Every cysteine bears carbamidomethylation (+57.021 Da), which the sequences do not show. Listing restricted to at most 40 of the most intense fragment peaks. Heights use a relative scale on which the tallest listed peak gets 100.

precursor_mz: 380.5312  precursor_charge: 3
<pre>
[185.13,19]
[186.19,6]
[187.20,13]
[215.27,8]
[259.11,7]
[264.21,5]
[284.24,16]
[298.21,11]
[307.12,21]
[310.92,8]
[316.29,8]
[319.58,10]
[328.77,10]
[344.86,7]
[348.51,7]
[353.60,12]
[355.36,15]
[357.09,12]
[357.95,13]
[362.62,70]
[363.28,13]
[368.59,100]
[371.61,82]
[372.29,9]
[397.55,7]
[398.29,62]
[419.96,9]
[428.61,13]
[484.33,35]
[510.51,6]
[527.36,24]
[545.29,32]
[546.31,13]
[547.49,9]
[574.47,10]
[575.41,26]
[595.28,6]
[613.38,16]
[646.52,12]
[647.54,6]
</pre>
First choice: K[+8.0142]FAEEENVR[+10.0083] (secure)
Mods: a heavy SILAC label on K1 and a heavy SILAC label on R9
Chemical formula: C36[13C]12H76N8[15N]6O17
Monoisotopic mass: 1138.5738 Da
Precursor mass error: -1.7 ppm
Share of listed intensity explained: 45%
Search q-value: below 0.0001
Order not fixed by the main ion series: K1-A3, N7-V8
Fragment annotation: 185.13: y1, 398.29: y3, 527.36: y4, 264.21: y4++, 328.77: y5++, 355.36: b3, 484.33: b4, 613.38: b5, 307.12: b5++, 371.61: b6++, 595.28: b5-H2O, 298.21: b5-H2O++, 284.24: y2 or b2, 419.96: b7-H2O++ or y7-H2O++, 428.61: b7++ or y7++

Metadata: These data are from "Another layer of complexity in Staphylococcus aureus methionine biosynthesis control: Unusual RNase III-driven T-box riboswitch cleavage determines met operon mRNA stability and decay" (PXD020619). The sample under study is from Staphylococcus aureus subsp. aureus str. Newman. The sample was digested using trypsin. Fragmentation | CID. The fragment scans are low resolution (about ±0.5 m/z).